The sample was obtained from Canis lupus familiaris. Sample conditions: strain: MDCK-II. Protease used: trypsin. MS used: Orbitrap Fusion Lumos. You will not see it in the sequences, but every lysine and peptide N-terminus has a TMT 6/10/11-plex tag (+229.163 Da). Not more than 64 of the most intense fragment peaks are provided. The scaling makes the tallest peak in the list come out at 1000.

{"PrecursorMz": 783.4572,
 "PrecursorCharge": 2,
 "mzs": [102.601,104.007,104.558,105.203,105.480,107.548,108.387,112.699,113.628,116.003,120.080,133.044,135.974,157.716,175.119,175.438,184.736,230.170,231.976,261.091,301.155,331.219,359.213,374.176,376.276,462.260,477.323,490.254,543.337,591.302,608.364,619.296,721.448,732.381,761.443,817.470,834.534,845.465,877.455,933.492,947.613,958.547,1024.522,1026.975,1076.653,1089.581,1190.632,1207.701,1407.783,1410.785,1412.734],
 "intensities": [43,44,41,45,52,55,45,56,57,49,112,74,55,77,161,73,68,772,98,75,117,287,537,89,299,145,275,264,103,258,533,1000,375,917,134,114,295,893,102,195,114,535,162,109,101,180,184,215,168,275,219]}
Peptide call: EMELLIMTK - 99%
Modifications: only the fixed ones
Precursor error: +1.6 ppm
Matched intensity: 75%
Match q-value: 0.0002
Neutral mass: 1564.900 Da
Residues the ladder does not order: none
Assignments:
ion	m/z
y1	376.276
y2	477.323
y3	608.364
y4	721.448
y5	834.534
y6	947.613
y7	1076.653
y8	1207.701
b1	359.213
b2	490.254
b3	619.296
b4	732.381
b5	845.465
b6	958.547
b7	1089.581
b8	1190.632
a1	331.219
a2	462.260
a3	591.302
a5	817.470
internal ME	261.091
internal MEL	374.176
intact tag	230.170